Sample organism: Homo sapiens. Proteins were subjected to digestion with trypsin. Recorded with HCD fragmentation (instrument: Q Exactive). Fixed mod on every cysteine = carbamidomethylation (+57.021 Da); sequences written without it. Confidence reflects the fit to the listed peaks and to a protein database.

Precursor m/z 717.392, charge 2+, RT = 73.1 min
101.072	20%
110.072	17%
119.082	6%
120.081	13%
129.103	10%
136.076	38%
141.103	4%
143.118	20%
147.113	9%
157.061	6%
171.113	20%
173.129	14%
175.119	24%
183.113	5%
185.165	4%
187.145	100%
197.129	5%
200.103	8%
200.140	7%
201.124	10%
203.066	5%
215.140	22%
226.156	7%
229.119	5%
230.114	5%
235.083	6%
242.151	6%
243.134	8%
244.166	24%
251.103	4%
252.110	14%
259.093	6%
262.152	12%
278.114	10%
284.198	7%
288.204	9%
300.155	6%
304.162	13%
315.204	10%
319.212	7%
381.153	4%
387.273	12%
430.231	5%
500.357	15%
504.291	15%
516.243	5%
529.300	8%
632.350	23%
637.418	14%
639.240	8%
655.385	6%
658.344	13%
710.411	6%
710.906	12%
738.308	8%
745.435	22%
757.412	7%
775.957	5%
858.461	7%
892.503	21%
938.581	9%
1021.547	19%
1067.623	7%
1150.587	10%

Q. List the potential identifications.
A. LGLEEFLQK(gg)SR
How sure: very strong, 99%

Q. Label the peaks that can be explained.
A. imm. Q (101.072); imm. F (120.081); a2 (143.118); b2 (171.113); y1 (175.119); y2 (262.152); b3 (284.198); internal GLE (300.155); y3 (504.291); y4 (632.350); y5 (745.435); y6 (892.503); y7 (1021.547); y8 (1150.587)

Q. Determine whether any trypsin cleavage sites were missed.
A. Zero missed sites.